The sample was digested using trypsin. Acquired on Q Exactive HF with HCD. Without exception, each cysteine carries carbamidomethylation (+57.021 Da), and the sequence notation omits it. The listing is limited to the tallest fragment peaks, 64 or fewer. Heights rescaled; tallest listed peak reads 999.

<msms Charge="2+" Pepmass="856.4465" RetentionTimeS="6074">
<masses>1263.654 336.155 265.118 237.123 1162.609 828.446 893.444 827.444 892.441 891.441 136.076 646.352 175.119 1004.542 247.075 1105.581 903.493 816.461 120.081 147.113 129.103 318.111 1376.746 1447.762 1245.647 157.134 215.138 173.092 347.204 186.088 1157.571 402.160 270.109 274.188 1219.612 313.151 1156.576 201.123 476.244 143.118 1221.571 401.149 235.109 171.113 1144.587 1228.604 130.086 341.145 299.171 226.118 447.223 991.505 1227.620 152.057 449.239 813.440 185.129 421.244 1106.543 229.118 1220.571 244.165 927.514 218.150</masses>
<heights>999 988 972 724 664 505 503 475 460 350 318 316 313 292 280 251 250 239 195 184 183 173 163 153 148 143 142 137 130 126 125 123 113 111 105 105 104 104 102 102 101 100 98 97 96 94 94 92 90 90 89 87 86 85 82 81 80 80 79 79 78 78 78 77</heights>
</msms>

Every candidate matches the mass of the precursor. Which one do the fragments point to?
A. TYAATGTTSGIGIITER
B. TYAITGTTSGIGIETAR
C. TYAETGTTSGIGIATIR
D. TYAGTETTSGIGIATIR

TYAITGTTSGIGIETAR (B). Number of matched b and y ions: 5 for A, 15 for B, 5 for C and 5 for D.

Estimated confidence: 99%
Labelled peaks: y1 at 175.119 | y3 at 347.204 | y4 at 476.244 | y6 at 646.352 | y8 at 816.461 | y9 at 903.493 | y10 at 1004.542 | y11 at 1105.581 | y12 at 1162.609 | y13 at 1263.654 | y14 at 1376.746 | y15 at 1447.762 | b2 at 265.118 | b3 at 336.155 | b4 at 449.239 | y12-18 at 1144.587 | y13-18 at 1245.647 | a2 at 237.123 | a4 at 421.244 | int. GI-28 at 143.118 | int. AI-28 at 157.134 | int. GI at 171.113 | int. TA at 173.092 | int. AI at 185.129 | int. IT at 215.138 | int. YA at 235.109 | imm. Y at 136.076